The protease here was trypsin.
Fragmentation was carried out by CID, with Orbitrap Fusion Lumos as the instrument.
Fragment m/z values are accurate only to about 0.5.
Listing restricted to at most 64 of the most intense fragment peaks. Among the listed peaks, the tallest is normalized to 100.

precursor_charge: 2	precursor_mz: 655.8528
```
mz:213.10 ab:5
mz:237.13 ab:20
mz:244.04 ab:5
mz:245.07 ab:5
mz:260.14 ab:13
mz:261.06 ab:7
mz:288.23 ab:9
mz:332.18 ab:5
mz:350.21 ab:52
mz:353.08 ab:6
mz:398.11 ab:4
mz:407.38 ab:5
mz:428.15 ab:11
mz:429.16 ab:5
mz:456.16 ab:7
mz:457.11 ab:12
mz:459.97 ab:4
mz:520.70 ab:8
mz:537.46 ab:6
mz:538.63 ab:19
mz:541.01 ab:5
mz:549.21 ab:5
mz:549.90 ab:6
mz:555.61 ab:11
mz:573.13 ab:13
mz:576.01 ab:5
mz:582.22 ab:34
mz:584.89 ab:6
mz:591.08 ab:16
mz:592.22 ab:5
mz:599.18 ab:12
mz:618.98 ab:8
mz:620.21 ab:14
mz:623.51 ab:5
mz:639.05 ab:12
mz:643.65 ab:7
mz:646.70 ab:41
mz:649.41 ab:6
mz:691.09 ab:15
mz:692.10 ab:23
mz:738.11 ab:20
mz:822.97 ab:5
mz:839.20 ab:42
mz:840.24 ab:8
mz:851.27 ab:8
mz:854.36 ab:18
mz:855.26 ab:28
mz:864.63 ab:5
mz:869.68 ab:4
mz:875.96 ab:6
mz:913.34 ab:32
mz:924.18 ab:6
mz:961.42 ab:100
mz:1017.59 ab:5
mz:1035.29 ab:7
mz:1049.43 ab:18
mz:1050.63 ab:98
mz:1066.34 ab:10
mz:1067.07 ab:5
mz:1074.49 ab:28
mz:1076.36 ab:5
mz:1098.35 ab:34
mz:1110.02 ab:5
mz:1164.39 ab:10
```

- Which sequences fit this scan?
  FPGGTIVTYDLK (near certain)

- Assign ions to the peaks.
  b2 (245.07), y2 (260.14), b5 (459.97), b6 (573.13), y11 2+ (582.22), y5 (639.05), prec-H2O 2+ (646.70), y6 (738.11), y7 (851.27), y10-NH3 (1049.43), y10 (1066.34), b11 (1164.39)

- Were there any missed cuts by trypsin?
  No.

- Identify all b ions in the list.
  b2, b5, b6 and b11.